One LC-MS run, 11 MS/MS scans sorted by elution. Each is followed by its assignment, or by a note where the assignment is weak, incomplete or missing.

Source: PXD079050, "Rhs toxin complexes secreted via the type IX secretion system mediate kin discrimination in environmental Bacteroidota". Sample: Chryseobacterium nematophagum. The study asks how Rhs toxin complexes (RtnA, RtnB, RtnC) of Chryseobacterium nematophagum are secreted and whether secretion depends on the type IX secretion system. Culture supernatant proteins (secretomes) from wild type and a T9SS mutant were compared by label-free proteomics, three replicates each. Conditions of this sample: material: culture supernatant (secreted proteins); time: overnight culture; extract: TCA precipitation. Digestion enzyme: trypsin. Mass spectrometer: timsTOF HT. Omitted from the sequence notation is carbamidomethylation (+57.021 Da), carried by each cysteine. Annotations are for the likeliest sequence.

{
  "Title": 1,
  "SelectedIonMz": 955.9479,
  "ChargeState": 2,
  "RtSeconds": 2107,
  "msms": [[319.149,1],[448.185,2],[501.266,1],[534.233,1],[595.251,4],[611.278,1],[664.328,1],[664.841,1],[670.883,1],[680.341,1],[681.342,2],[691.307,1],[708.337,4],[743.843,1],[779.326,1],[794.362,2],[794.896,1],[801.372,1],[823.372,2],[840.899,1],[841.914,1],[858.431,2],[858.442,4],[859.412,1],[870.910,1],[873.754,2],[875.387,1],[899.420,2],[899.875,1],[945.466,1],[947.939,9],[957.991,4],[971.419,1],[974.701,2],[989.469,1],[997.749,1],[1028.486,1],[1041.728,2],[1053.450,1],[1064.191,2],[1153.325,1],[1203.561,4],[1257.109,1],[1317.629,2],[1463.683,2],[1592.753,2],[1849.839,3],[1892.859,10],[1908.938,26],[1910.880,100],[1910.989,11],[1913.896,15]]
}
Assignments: y8 at 858.431, y11 +SEE at 1203.561, y13 +FI at 1463.683, y14 +E at 1592.753, b4 at 448.185, b5 +F at 595.251, b6 +I at 708.337, b9 +SEE at 1053.450, b6-NH3 at 691.307, a6 at 680.341, precursor at 1910.880
Possible sequences:
1. NGFEFISEEPKEGADNK - high, 90%
PTMs: none | Formula: C83H123N21O31 | Precursor error: +6.2 ppm | Matched intensity: 50% | Backbone bonds with an ion: 5 of 16 | Order not shown by the fragments: N1-F3, S7-E9, P10-K17

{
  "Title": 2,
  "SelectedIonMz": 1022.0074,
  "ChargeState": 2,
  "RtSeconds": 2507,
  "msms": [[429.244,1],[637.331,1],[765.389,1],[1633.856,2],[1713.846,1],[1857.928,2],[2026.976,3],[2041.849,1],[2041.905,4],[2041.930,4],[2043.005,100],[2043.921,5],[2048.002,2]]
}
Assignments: y4 at 429.244, y15 at 1713.846, b6 at 637.331, precursor at 2043.005
Possible sequences:
1. SEIHGLNLDTLEYEPQGK - low, 60%
2. anything else - low, 40%

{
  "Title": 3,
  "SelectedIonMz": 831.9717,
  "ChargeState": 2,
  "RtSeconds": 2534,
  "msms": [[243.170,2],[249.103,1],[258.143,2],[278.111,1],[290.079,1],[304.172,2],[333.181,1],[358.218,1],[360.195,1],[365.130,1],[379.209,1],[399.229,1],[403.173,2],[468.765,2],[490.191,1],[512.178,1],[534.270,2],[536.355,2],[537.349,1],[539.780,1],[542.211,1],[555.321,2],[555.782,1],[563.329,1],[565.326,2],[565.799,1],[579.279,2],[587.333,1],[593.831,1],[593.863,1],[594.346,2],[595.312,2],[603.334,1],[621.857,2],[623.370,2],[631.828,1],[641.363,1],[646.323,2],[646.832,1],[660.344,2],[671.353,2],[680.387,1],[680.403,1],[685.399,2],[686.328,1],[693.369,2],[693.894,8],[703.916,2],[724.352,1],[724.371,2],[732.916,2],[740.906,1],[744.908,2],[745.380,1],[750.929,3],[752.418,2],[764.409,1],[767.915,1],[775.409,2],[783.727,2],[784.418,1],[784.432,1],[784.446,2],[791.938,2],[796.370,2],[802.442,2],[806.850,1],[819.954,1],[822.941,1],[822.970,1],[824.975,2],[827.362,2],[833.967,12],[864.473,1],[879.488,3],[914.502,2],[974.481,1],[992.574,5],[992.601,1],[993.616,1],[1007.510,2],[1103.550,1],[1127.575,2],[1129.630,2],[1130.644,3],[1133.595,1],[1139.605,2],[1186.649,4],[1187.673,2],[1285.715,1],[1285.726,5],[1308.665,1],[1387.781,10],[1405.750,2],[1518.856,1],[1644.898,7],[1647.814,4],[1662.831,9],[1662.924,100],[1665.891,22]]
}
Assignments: y4 at 536.355, y5 +S at 623.370, y6 +G at 680.403, y8 +QA at 879.488, y9 +L at 992.574, y10 +H at 1129.630, y10(2+) at 565.326, y11 +G at 1186.649, y11(2+) at 593.831, y12 +V at 1285.726, y13(2+) +T at 693.894, b6 at 671.353, b7 +L at 784.432, b11 at 1127.575, y2-NH3 at 243.170, b3-H2O at 360.195, b11-NH3(2+) at 555.782, b13-H2O(2+) at 693.369, precursor-H2O(2+) at 822.970, precursor at 1662.924
Possible sequences:
1. YITVGHLQAGSYLLK - high, 90%
PTMs: none | Formula: C78H123N19O21 | Precursor error: +8.9 ppm | Matched intensity: 45% | Backbone bonds with an ion: 9 of 14 | Order not shown by the fragments: Y1-I2, Q8-A9, Y12-K15

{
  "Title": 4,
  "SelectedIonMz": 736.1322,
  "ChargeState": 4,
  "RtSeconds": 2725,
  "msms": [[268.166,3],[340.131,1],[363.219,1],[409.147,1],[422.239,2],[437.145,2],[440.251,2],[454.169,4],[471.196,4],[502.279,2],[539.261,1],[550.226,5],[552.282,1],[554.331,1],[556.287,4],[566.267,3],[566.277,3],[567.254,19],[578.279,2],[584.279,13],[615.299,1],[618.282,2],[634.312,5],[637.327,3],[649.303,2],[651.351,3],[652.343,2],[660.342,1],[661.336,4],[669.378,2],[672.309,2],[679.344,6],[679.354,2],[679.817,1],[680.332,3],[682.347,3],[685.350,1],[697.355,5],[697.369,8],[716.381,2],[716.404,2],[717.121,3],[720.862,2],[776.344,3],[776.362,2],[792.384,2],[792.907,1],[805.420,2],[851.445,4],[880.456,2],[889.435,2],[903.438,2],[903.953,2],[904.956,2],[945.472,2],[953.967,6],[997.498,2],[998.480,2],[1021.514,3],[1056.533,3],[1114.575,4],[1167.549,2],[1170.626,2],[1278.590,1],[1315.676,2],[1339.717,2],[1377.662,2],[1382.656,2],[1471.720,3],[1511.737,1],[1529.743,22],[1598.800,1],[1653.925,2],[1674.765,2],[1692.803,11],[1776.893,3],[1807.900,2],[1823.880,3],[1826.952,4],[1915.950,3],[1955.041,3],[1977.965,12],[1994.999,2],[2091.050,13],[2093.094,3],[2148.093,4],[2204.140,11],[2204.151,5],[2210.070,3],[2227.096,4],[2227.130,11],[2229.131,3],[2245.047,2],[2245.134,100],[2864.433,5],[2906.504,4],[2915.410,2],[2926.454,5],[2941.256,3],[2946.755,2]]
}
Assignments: y6 at 661.336, y7 +D at 776.344, y8 +I at 889.435, y10 +YD at 1167.549, y13 +PHK at 1529.743, y14 +Y at 1692.803, y15(2+) +L at 903.438, y16(2+) +T at 953.967, y17 +A at 1977.965, y18 +I at 2091.050, y19 +G at 2148.093, y20 +P at 2245.134, b4 at 471.196, b5 +L at 584.279, b6 +I at 697.369, b8 +PG at 851.445, y11-NH3 at 1278.590, y13-H2O at 1511.737, y14-H2O at 1674.765, y16-NH3(2+) at 945.472, y20-H2O at 2227.130, y20-NH3(2+) at 1114.575, b3-NH3 at 340.131, b4-NH3 at 454.169, b5-H2O at 566.267, b5-NH3 at 567.254, b6-H2O at 679.354, b6-NH3 at 680.332, a5 at 556.287, IPG internal at 268.166, PGIAT internal at 440.251
Possible sequences:
1. QNNNLIPGIATLYPHKYDIDANNQSK - very high, 99%
PTMs: none | Formula: C129H201N37O42 | Precursor error: +9.1 ppm | Matched intensity: 60% | Backbone bonds with an ion: 14 of 25 | Order not shown by the fragments: Q1-N4, P14-K16, Y17-D18, A21-K26

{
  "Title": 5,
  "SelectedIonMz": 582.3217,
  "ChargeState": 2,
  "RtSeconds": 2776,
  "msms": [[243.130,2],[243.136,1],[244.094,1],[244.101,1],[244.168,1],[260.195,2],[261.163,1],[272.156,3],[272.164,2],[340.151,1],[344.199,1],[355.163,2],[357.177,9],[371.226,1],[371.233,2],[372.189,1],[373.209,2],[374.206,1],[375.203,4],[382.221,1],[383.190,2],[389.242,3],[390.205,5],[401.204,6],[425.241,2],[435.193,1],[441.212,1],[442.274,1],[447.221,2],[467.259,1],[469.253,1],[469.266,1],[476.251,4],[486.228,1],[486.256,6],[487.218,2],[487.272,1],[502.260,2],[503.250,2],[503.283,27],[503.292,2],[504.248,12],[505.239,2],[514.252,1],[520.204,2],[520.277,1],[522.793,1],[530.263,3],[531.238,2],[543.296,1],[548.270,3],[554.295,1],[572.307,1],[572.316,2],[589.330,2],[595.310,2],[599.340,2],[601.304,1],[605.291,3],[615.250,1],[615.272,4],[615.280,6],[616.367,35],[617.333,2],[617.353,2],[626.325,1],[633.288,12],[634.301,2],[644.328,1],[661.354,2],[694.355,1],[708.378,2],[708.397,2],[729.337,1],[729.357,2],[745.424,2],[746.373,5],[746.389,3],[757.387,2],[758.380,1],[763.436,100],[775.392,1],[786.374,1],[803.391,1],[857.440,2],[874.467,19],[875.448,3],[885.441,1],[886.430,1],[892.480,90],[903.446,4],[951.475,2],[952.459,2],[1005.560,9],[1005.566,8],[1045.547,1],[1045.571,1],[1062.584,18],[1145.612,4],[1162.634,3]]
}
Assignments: y2 +IK at 260.195, y3 +E at 389.242, y4 +N at 503.283, y5 +I at 616.367, y6 +F at 763.436, y6(2+) at 382.221, y7 +E at 892.480, y8 +L at 1005.560, y9 +G at 1062.584, b3 +TGL at 272.164, b4 +E at 401.204, b5 +F at 548.270, b6 +I at 661.354, b7 +N at 775.392, y3-H2O at 371.226, y4-NH3 at 486.256, y5-NH3 at 599.340, y6-H2O at 745.424, y7-H2O at 874.467, y7-NH3 at 875.448, y9-NH3 at 1045.547, y9-H2O(2+) at 522.793, b4-H2O at 383.190, b5-H2O at 530.263, b7-H2O at 757.387, b7-NH3 at 758.380, b8-H2O at 886.430, a3 at 244.168, a4 at 373.209, a5 at 520.277, LE internal at 243.136, NE internal at 244.094, FI internal at 261.163, INE internal at 357.177, LEF-H2O internal at 372.189, FIN internal at 375.203, LEF internal at 390.205, GLEF internal at 447.221, EFIN internal at 504.248
Possible sequences:
1. TGLEFINEIK - very high, 99%
PTMs: none | Formula: C53H86N12O17 | Precursor error: +4.7 ppm | Matched intensity: 74% | Backbone bonds with an ion: 8 of 9 | Order not shown by the fragments: I9-K10

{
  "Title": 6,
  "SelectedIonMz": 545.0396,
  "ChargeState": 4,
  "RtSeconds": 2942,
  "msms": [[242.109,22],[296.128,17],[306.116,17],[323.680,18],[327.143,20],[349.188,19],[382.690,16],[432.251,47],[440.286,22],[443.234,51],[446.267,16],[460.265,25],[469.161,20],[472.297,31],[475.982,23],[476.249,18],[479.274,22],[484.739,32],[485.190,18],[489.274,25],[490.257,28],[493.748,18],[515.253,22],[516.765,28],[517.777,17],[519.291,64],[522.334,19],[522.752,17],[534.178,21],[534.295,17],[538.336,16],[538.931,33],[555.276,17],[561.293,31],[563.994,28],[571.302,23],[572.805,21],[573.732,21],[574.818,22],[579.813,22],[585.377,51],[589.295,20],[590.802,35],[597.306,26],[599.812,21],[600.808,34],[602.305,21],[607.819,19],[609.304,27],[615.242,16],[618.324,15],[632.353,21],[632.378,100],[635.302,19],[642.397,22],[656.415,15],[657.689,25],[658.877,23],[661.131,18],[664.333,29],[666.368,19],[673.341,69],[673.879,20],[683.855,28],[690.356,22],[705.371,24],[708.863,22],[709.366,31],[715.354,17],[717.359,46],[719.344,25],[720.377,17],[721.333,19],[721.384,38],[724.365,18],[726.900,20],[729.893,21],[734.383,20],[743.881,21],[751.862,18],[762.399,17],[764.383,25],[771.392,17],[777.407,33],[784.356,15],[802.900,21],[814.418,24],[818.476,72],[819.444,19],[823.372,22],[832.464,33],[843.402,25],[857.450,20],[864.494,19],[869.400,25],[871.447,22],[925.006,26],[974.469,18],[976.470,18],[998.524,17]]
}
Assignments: y4 at 432.251, y6 +SI at 632.378, y8 +SV at 818.476, y11(2+) +GEH at 571.302, y12(2+) +G at 599.812, y13(2+) +F at 673.341, y14(2+) +L at 729.893, b5 at 618.324, b7 +TL at 832.464, b8(2+) +F at 490.257, y12-H2O(2+) at 590.802, y13-H2O(2+) at 664.333, y14-NH3(2+) at 721.384, b13-NH3(2+) at 715.354, b14-H2O(2+) at 764.383
Possible sequences:
1. NDKLFTLFGGEHSVSIGSIR - high, 90%
PTMs: none | Formula: C97H153N27O30 | Precursor error: +0.7 ppm | Matched intensity: 23% | Backbone bonds with an ion: 8 of 19 | Order not shown by the fragments: N1-F5, G10-H12, S13-V14, S15-I16, G17-R20

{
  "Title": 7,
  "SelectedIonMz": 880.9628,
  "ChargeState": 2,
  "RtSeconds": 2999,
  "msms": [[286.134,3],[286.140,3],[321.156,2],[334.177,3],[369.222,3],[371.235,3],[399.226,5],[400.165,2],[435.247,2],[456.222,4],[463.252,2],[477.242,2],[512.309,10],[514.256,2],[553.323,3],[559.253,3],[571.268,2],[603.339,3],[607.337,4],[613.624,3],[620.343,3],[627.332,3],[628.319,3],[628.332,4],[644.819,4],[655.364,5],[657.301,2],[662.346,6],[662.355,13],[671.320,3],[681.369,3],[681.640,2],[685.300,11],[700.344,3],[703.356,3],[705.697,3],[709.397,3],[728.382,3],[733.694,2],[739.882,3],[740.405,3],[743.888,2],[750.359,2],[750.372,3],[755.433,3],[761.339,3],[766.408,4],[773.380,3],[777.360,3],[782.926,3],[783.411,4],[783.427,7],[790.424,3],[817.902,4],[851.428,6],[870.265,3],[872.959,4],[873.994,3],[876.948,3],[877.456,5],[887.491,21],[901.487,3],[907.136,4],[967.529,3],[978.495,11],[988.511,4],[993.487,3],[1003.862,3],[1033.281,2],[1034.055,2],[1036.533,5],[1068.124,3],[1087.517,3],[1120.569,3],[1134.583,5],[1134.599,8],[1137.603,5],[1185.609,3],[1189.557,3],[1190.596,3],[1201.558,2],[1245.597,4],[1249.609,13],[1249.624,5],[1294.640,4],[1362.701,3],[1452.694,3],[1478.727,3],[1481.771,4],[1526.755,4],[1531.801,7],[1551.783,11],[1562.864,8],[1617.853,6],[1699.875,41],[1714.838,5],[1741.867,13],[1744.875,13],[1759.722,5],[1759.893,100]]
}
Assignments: y6 at 662.355, y8 +TN at 877.456, y9 +T at 978.495, y11 +GV at 1134.583, y12 +D at 1249.609, y13 +L at 1362.701, b3 +DLG at 286.140, b4 +I at 399.226, b5 +L at 512.309, b6 +D at 627.332, b8 +GV at 783.427, y12-CH4SO at 1185.609, b15-NH3 at 1526.755, a8 at 755.433
Possible sequences:
1. DLGILDGVTTNPSLM(ox)AK - high, 90%
PTMs: oxidation on M15 | Formula: C75H129N19O27S | Precursor error: +4.8 ppm | Matched intensity: 15% | Backbone bonds with an ion: 7 of 16 | Order not shown by the fragments: D1-G3, G7-V8, T10-N11, P12-K17

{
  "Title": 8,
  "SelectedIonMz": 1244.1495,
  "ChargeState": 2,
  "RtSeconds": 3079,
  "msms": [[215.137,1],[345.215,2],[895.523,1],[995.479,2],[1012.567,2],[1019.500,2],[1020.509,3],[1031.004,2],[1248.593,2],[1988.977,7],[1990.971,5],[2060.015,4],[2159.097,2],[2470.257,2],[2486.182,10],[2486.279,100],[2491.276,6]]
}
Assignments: y3 +PTK at 345.215, y10 at 1248.593, b9 at 1012.567
Possible sequences:
1. TAIIEKENLGGICLNWGCIPTK - low, 60%
2. anything else - low, 40%

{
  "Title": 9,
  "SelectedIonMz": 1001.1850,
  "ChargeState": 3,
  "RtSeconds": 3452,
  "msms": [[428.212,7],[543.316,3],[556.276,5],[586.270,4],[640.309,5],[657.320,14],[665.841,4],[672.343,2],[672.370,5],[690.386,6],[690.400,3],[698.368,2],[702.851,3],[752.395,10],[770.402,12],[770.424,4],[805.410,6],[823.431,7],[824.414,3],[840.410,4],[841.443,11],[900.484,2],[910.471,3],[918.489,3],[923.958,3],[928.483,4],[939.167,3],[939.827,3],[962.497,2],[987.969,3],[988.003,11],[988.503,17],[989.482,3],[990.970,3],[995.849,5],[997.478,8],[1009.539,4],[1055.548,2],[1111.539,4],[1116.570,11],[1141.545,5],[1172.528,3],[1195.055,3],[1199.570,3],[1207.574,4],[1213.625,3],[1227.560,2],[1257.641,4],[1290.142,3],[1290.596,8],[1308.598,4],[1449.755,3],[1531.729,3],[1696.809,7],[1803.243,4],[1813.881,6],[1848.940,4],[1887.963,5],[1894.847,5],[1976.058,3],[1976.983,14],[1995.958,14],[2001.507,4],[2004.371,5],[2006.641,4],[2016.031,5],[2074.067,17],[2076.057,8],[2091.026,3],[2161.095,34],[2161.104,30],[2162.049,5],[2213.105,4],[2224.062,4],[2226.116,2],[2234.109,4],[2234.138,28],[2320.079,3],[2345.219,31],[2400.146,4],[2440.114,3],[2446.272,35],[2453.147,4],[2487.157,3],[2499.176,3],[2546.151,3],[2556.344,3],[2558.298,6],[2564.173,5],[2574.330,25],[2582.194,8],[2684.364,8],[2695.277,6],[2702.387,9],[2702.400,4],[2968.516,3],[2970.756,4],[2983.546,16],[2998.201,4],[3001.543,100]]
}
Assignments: y14(2+) at 770.424, y17 +FSN at 1887.963, y18(2+) +S at 988.003, y19 +V at 2074.067, y20 +S at 2161.095, y21(2+) +A at 1116.570, y22 +L at 2345.219, y23 +T at 2446.272, y24 +Q at 2574.330, y25 +Q at 2702.387, y26(3+) +L at 939.167, b4 at 428.212, b5 +Q at 556.276, b6 +T at 657.320, b7 +L at 770.402, b8 +A at 841.443, b9 +S at 928.483, b21 at 2226.116, y24-H2O at 2556.344, y25-H2O at 2684.364, b7-H2O at 752.395, b8-H2O at 823.431, b8-NH3 at 824.414, b9-H2O at 910.471, b10-H2O at 1009.539, a9 at 900.484, precursor at 3001.543, y18(2+) 13C at 988.503
Possible sequences:
1. DALQQTLASVSFSNPIAMTHLAETAEKK - high, 90%
PTMs: none | Formula: C130H213N35O44S | Precursor error: +3.5 ppm | Matched intensity: 52% | Backbone bonds with an ion: 12 of 27 | Order not shown by the fragments: D1-A2, F12-N14, P15-L21, A22-K28

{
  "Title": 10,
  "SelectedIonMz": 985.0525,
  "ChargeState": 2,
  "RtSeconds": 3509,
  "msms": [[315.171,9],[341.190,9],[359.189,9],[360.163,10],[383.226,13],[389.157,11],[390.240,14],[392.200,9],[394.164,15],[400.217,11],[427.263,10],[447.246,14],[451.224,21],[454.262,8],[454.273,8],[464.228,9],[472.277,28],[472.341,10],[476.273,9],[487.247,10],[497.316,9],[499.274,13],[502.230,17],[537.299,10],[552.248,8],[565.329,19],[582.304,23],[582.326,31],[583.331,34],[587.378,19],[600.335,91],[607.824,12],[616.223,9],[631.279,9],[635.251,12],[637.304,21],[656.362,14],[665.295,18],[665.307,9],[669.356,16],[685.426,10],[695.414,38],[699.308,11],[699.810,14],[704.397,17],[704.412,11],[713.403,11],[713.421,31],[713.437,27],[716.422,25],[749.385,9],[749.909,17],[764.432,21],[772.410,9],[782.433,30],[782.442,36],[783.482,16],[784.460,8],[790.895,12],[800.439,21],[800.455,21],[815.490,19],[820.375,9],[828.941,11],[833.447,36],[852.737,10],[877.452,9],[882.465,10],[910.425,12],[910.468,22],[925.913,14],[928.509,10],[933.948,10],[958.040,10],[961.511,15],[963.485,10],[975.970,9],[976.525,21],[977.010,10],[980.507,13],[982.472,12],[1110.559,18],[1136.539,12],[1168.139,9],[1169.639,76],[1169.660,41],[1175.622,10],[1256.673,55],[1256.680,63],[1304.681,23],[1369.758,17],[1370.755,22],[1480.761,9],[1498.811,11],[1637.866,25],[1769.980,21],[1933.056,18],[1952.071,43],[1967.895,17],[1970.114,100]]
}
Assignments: y5 at 587.378, y6 +E at 716.422, y7 +V at 815.490, y10 +PQE at 1169.639, y11 +S at 1256.673, y12 +L at 1369.758, y17(2+) at 928.509, b5 at 472.277, b6 +Q at 600.335, b7 +L at 713.421, b8 +S at 800.455, y15-H2O at 1637.866, b4-H2O at 383.226, b5-H2O at 454.262, b6-H2O at 582.326, b7-H2O at 695.414, b8-H2O at 782.442, a7 at 685.426, precursor-NH3(2+) at 976.525, LSAQ internal at 400.217, y12 13C at 1370.755
Possible sequences:
1. ISLSAQLSPQEVEDLVIK - very high, 99%
PTMs: none | Formula: C87H149N21O30 | Precursor error: +6.4 ppm | Matched intensity: 32% | Backbone bonds with an ion: 8 of 17 | Order not shown by the fragments: S2-A5, P9-E11, D14-K18

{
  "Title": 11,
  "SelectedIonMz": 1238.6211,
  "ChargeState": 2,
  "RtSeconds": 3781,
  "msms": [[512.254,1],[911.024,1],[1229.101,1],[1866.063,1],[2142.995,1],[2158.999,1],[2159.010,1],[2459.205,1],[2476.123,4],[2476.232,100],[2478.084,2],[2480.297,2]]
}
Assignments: b4 at 512.254, b18-NH3 at 2142.995, precursor at 2476.232
Possible sequences:
1. YYGKPALDVEEVYNEFLEIGK - low, 60%
2. anything else - low, 40%